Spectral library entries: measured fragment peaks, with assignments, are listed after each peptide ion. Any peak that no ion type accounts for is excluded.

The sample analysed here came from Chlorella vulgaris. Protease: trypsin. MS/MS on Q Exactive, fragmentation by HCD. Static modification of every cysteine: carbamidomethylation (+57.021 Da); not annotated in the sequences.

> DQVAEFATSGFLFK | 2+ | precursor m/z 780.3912
101.072	17	immonium Q
102.055	19	immonium E
120.081	100	immonium F
129.102	31	y1-H2O
130.086	9	y1-NH3
147.113	17	y1
216.098	9	a2
226.083	4	b2-H2O
227.066	9	b2-NH3
244.093	63	b2
294.180	9	y2
343.160	22	b3
414.200	9	b4
698.389	5	y6
799.425	10	y7
870.471	10	y8
1017.535	13	y9
1146.576	5	y10
Confidence: very high, 99%

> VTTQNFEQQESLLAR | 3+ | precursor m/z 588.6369
101.071	51	immonium Q
102.055	46	immonium E
120.081	100	immonium F
158.092	14	y1-NH3
173.128	40	a2
175.119	72	y1
183.113	14	b2-H2O
201.123	34	b2
246.157	24	y2
359.240	26	y3
472.328	18	y4
559.356	68	y5
688.398	44	y6
799.431	13	y7-NH3
816.457	22	y7
Confidence: very high, 99%

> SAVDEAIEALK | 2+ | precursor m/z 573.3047
102.055	18	immonium E
129.102	34	y1-H2O
130.086	15	y1-NH3
131.081	100	a2
147.113	30	y1
159.076	88	b2
258.144	13	b3
260.197	17	y2
286.140	10	int AVD
314.171	17	int EAI
316.113	32	int DEA
331.233	23	y3
429.199	13	int DEAI
460.277	27	y4
644.395	24	y6
773.441	27	y7
888.467	77	y8
987.536	25	y9
Confidence: very high, 99%

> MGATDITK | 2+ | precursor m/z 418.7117
104.053	32	immonium M
129.102	100	y1-H2O
130.086	56	y1-NH3
147.113	81	y1
189.069	7	b2
248.161	13	y2
361.151	13	b4
705.377	25	y7
Confidence: very high, 98%

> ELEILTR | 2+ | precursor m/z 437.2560
102.055	56	a1
158.093	14	y1-NH3
175.119	50	y1
215.139	100	a2
225.124	29	b2-H2O
243.134	19	b2
259.140	10	y2-NH3
276.167	35	y2
354.167	15	b3-H2O
372.226	7	y3-NH3
389.251	79	y3
502.335	59	y4
613.369	22	y5-H2O
631.379	63	y5
Confidence: very high, 99%